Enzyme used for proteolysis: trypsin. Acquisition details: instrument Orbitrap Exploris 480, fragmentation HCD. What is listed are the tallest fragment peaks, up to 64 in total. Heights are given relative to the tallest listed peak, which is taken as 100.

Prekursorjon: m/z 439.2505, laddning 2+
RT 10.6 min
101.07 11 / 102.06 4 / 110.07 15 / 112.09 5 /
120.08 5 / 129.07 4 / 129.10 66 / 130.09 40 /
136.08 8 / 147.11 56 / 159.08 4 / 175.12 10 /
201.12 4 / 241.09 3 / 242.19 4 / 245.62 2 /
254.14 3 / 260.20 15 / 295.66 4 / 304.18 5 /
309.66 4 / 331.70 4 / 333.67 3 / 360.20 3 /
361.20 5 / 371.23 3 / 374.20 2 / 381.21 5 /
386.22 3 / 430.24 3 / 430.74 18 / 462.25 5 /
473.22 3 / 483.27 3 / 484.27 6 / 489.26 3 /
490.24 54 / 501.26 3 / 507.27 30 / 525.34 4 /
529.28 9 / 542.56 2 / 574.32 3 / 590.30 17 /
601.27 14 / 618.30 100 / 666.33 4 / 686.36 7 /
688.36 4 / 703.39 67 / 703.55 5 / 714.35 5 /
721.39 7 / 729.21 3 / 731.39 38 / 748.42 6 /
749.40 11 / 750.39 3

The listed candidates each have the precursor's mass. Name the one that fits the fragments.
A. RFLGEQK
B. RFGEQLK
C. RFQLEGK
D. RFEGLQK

B; RFGEQLK. A count of matched b and y ions gives 6 for A, 11 for B, 6 for C and 8 for D.

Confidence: confident, 99%
Fragment matches: 147.11 is y1, 260.20 is y2, 574.32 is y5, 721.39 is y6, 304.18 is b2, 361.20 is b3, 490.24 is b4, 245.62 is b4^2, 618.30 is b5, 309.66 is b5^2, 731.39 is b6, 129.10 is y1-H2O, 130.09 is y1-NH3, 242.19 is y2-H2O, 371.23 is y3-NH3, 703.39 is y6-H2O, 473.22 is b4-NH3, 601.27 is b5-NH3, 714.35 is b6-NH3, 462.25 is a4, 590.30 is a5, 430.24 is prec-H2O^2, 430.74 is prec-NH3^2, 101.07 is immonium Q, 102.06 is immonium E, 112.09 is immonium R-NH3, 120.08 is immonium F